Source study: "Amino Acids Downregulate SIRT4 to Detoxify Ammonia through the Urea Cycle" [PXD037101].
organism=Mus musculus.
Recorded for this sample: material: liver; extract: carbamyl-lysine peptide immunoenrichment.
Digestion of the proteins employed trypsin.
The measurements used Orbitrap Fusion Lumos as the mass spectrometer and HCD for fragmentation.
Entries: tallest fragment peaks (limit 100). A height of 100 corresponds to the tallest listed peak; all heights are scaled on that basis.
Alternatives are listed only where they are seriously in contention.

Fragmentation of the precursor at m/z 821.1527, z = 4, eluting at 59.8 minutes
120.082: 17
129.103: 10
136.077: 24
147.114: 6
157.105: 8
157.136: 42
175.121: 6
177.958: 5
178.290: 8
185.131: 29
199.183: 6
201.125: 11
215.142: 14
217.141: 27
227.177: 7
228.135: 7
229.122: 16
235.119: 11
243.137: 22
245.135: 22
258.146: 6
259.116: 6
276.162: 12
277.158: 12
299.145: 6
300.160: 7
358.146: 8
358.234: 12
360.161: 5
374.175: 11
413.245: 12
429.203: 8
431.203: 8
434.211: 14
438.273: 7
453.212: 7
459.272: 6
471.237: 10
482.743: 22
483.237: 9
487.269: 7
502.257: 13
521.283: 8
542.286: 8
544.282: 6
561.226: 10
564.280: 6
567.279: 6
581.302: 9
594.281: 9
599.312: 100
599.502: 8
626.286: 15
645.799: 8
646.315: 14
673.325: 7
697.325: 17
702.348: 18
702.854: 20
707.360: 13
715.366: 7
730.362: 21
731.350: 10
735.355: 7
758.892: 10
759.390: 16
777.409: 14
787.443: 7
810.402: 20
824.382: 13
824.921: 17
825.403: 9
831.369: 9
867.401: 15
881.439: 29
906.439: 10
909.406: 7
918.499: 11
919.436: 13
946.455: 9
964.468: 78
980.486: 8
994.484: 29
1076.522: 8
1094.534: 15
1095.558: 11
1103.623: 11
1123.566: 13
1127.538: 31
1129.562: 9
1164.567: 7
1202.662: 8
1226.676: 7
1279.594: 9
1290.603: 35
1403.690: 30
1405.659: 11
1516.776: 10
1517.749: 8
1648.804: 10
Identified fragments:
129.103  y1-H2O
136.077  Y immonium
147.114  y1
157.136  a2
185.131  b2
199.183  II-CO internal
201.125  ID-CO internal
215.142  LE-CO internal
217.141  IM-CO internal
227.177  II internal
229.122  ID internal
243.137  LE internal
245.135  IM internal
258.146  y2-H2O
276.162  y2
277.158  LY internal
300.160  y5++
360.161  IDM internal
413.245  b4
429.203  ADLE internal
434.211  y7++
482.743  y8++
502.257  y4
521.283  MILY internal
544.282  b5
564.280  y9++
581.302  y5-H2O
599.312  y5
645.799  y10++
702.348  y11++
702.854  y11++ iso1
707.360  b6
730.362  y18+++
758.892  y12++
759.390  y12++ iso1
825.403  y21+++
867.401  y7
919.436  b8-H2O
946.455  y8-H2O
964.468  y8
994.484  b9
1127.538  y9
1164.567  b11
1279.594  b12
1290.603  y10
1403.690  y11
1516.776  y12
Matches:
1) AIIDMYTEGVADLEIMILYYPHMPPEEK (almost certain, 99%)
PTMs: none
Elemental formula: C150H229N31O45S3
Error: +2.2 ppm
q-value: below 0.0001
Protein's organism: Mus musculus
Precursor neutral mass: 3280.582 Da
Residues the ladder does not order: A1-I2, I3-D4, E8-G9, L13-M16, H22-M23, P25-E26